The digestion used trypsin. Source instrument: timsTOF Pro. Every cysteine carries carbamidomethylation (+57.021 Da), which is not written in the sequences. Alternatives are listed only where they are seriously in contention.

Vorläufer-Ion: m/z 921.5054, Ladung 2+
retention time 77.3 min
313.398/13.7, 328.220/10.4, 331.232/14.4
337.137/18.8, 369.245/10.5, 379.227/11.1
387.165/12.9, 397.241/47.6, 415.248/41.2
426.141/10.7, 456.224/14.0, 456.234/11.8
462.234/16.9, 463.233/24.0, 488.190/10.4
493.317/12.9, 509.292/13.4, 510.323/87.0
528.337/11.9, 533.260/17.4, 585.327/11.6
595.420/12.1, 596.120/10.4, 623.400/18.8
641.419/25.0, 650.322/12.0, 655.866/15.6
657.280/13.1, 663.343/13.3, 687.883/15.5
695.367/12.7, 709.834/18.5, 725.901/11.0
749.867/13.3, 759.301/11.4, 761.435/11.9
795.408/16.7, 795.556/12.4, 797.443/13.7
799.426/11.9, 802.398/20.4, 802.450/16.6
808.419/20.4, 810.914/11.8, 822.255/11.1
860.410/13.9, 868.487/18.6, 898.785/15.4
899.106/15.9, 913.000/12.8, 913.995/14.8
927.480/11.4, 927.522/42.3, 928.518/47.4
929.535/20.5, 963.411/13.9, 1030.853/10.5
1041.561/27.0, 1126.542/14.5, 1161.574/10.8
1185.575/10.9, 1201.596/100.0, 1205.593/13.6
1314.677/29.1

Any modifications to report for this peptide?
No, none to report.

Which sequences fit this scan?
IITSILCNPALLAEWK
Match confidence: almost certain, 99%

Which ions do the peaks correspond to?
328.220 [b3], 369.245 [internal-ALLA], 387.165 [internal-AEW], 397.241 [b4-18], 415.248 [b4], 462.234 [y3], 510.323 [b5-18], 528.337 [b5], 533.260 [y4], 623.400 [b6-18], 641.419 [b6], 799.426 [y14-18^2], 808.419 [y14^2], 913.000 [prec-17^2], 927.522 [y8], 928.518 [y8+i], 1041.561 [y9], 1201.596 [y10], 1314.677 [y11]

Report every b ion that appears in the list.
b3, b4, b5 and b6.

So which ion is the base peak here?
Ion: y10. m/z: 1201.596. Corresponds to the last 10 residues (CNPALLAEWK), charge 1+.